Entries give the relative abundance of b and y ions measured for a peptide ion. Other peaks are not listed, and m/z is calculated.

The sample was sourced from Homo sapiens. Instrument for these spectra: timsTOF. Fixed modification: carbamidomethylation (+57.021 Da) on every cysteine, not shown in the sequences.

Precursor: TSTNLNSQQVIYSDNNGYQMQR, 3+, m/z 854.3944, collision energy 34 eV
505.727 100 y8^2+
517.262 20 b5
562.277 13 y4
606.757 44 y10^2+
631.305 42 b6
718.337 36 b7
744.830 67 y12^2+
846.395 58 b8
858.394 52 y14^2+
974.454 37 b9
1010.447 30 y8
1125.474 49 y9
1136.524 38 y19^2+
1186.606 22 b11
1212.506 37 y10
1375.570 34 y11
1436.702 19 b13

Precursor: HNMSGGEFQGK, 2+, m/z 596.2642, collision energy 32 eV
204.134 79 y2
252.109 100 b2
332.193 27 y3
383.150 42 b3
479.261 44 y4
584.225 27 b6
665.325 37 y6
713.267 50 b7
722.347 63 y7
809.379 60 y8
860.336 81 b8
940.419 53 y9
988.394 30 b9
1045.416 28 b10
1054.462 61 y10

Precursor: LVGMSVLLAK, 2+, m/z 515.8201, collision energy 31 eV
213.160 78 b2
270.181 70 b3
444.318 45 y4
488.254 54 b5
630.419 83 y6
761.459 32 y7
818.480 100 y8
917.549 16 y9

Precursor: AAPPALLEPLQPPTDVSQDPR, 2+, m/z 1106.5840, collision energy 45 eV
521.308 100 b6
634.392 46 b7
763.435 49 b8
860.488 38 b9
1111.538 71 y10
1198.683 59 b12

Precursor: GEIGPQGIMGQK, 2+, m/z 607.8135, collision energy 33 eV
300.155 56 b3
332.193 16 y3
357.177 33 b4
454.230 11 b5
463.233 61 y4
576.317 59 y5
582.288 42 b6
633.339 46 y6
639.310 27 b7
752.394 29 b8
761.397 13 y7
858.450 100 y8
915.472 95 y9
1028.556 17 y10
1068.514 29 b11

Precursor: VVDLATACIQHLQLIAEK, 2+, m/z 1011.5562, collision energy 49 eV
314.171 61 b3
347.193 100 y3
498.292 48 b5
573.361 42 y5
599.340 44 b6
701.419 28 y6
814.503 34 y7
830.408 38 b8
943.492 32 b9
1079.621 32 y9
1352.735 27 y11
1423.773 29 y12
1524.820 37 y13

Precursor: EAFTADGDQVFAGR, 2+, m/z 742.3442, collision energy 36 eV
232.140 55 y2
303.178 30 y3
348.155 72 b3
449.203 17 b4
450.246 25 y4
520.240 26 b5
549.314 49 y5
635.267 30 b6
677.373 44 y6
692.289 17 b7
792.400 23 y7
807.316 37 b8
849.421 55 y8
935.374 21 b9
964.448 100 y9
1034.443 29 b10
1035.485 37 y10
1136.533 24 y11
1283.601 27 y12

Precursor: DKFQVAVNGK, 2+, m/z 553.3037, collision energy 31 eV
244.129 39 b2
318.177 54 y3
391.198 46 b3
417.246 18 y4
488.283 100 y5
519.256 42 b4
587.351 22 y6
618.325 38 b5
689.362 31 b6
715.410 88 y7
788.430 34 b7
862.478 93 y8
902.473 41 b8
959.495 47 b9